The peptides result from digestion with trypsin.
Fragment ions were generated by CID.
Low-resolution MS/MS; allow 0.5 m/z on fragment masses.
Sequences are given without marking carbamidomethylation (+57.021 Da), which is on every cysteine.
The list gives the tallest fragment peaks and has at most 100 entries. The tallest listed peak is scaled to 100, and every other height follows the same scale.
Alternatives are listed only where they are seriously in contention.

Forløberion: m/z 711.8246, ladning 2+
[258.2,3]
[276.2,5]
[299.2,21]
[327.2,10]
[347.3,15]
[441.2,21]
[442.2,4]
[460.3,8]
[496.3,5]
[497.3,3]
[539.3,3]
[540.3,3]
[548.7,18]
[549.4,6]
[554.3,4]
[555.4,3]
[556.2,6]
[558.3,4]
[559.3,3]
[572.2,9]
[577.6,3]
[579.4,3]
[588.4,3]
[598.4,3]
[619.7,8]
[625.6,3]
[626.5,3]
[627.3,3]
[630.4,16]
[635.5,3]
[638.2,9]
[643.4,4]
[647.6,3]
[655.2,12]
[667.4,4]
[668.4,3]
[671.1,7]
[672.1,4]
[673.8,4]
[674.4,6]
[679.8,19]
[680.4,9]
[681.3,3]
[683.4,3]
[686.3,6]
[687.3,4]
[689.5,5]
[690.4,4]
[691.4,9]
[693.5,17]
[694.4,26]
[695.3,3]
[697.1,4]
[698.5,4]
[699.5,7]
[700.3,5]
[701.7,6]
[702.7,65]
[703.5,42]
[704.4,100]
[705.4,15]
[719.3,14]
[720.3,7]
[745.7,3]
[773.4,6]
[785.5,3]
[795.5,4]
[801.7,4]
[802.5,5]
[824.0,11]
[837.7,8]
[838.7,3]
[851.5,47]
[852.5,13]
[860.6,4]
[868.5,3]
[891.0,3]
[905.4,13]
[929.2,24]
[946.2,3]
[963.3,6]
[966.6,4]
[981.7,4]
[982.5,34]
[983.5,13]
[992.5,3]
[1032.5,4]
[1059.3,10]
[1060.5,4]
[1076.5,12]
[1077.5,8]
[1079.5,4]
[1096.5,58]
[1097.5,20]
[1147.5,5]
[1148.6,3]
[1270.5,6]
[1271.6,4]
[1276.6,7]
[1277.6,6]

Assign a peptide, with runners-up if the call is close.
YYNMM(ox)PFLAEK
Probability: 0.99

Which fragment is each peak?
  276.2 y2
  347.3 y3
  460.3 y4
  704.4 y6
  851.5 y7
  982.5 y8
  1096.5 y9
  548.7 y9(2+)
  630.4 y10(2+)
  327.2 b2
  441.2 b3
  572.2 b4
  719.3 b5
  1076.5 b8
  1147.5 b9
  1276.6 b10
  258.2 y2-18
  1079.5 y9-17
  554.3 b4-18
  299.2 a2
  702.7 parent-18(2+)
  442.2 b3 iso1
  705.4 y6 iso1
  720.3 b5 iso1
  852.5 y7 iso1
  983.5 y8 iso1
  1077.5 b8 iso1
  1097.5 y9 iso1
  1148.6 b9 iso1
  1277.6 b10 iso1

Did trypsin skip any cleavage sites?
None.

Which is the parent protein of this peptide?
Transferrin-like domain-containing protein (A0A8W8IMA9), residues 99 to 109 (not unique: other genes encoding it, 2).